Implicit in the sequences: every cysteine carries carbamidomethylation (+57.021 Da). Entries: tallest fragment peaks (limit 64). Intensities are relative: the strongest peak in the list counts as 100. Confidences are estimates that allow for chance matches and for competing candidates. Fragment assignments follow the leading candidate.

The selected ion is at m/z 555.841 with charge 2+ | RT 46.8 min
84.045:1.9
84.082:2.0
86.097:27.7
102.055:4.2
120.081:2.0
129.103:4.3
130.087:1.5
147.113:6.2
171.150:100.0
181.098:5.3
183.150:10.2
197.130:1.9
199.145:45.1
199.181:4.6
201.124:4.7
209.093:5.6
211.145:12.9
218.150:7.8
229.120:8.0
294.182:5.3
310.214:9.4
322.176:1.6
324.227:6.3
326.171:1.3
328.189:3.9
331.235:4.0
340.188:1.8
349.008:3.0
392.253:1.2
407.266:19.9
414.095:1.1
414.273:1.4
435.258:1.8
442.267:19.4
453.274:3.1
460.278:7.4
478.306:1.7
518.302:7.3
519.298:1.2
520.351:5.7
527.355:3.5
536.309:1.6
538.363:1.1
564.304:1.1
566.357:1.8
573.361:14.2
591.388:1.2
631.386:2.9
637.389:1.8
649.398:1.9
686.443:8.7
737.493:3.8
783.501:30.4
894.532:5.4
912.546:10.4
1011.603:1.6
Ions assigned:
| m/z | ion |
|---|---|
| 84.045 | imm E-H2O |
| 84.082 | imm K-NH3 |
| 86.097 | imm L/I |
| 102.055 | imm E |
| 129.103 | y1-H2O |
| 130.087 | y1-NH3 |
| 147.113 | y1 |
| 171.150 | a2 |
| 183.150 | internal PL-CO |
| 199.145 | b2 |
| 201.124 | y2-NH3 |
| 211.145 | internal PL |
| 218.150 | y2 |
| 229.120 | internal VE |
| 322.176 | internal EPL-H2O |
| 324.227 | internal PLI |
| 326.171 | internal VEP |
| 328.189 | b3 |
| 331.235 | y3 |
| 340.188 | internal EPL |
| 392.253 | y7^2+ |
| 442.267 | y4-H2O |
| 453.274 | internal EPLI |
| 460.278 | y4 |
| 566.357 | internal PLIT[Formyl]L |
| 573.361 | y5 |
| 637.389 | internal PLIT[Formyl]LA |
| 686.443 | y6 |
| 783.501 | y7 |
| 894.532 | y8-H2O |
| 912.546 | y8 |
| 1011.603 | y9 |
Possible identities:
1. VVEPLIT[Formyl]LAK [very likely, 90%]
Mods: formylation on T7 | Elemental formula: C52H91N11O15 | Calculated monoisotopic mass: 1109.6696 Da | Cleavages seen: 9 of 9 | Measured neutral mass: 1109.667 Da

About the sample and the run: Proteolytic enzyme: trypsin. The technique used to fragment the peptides was HCD.